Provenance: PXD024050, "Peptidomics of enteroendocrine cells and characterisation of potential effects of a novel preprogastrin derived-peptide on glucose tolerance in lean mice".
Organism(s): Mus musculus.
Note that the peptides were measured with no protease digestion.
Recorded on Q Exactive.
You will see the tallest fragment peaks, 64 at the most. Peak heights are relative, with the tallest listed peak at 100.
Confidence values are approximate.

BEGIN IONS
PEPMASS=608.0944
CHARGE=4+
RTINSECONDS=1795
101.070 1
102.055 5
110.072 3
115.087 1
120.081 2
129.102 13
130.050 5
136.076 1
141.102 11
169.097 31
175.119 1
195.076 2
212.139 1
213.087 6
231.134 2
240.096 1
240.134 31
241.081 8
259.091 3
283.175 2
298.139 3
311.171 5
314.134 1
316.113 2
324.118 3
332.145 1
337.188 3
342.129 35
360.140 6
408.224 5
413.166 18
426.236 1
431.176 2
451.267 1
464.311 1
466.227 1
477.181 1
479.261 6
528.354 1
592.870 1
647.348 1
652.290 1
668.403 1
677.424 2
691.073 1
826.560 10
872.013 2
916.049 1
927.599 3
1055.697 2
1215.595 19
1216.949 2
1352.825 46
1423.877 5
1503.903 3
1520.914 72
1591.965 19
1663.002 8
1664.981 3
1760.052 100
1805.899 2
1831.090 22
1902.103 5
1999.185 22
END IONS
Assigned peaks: y1 +R at 175.119 | y7 at 826.560 | y8 +T at 927.599 | y8²⁺ at 464.311 | y9 +K at 1055.697 | y9²⁺ at 528.354 | y10²⁺ +E at 592.870 | y12 +PA at 1352.825 | y13 +A at 1423.877 | y14 +P at 1520.914 | y15 +A at 1591.965 | y16 +A at 1663.002 | y17 +P at 1760.052 | y18 +A at 1831.090 | y18²⁺ at 916.049 | y19 +A at 1902.103 | y20 +P at 1999.185 | b1 +(ac)-S at 130.050 | b2 +E at 259.091 | b3 +T at 360.140 | b4 +A at 431.176 | y12-NH3²⁺ at 668.403 | y14-NH3 at 1503.903 | y17-NH3²⁺ at 872.013 | b2-H2O at 241.081 | b3-H2O at 342.129 | b4-H2O at 413.166 | b7-H2O at 652.290 | a1 at 102.055 | a3 at 332.145 | int(AP-CO) at 141.102 | int(AP) at 169.097 | int(APA) at 240.134 | int(PAE) at 298.139 | int(APAA) at 311.171 | int(PAAP) at 337.188 | int(PAAPA) at 408.224 | int(PAEK) at 426.236 | int(PAPAE) at 466.227 | int(PAAPAA) at 479.261
What it could be:
- (ac)-SETAPAAPAAPAPAEKTPVKKKAR, probability 99%
Mods: acetylation on the N-terminus | Calculated mass: 2428.3438 Da | Mass error: +1.9 ppm | Matched intensity: 87% | Cleavages seen: 17 of 23 | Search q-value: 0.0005 | Source protein: Histone H1.4 (H1-4, P43274) | Order taken from the database: P13-A14, P18-A23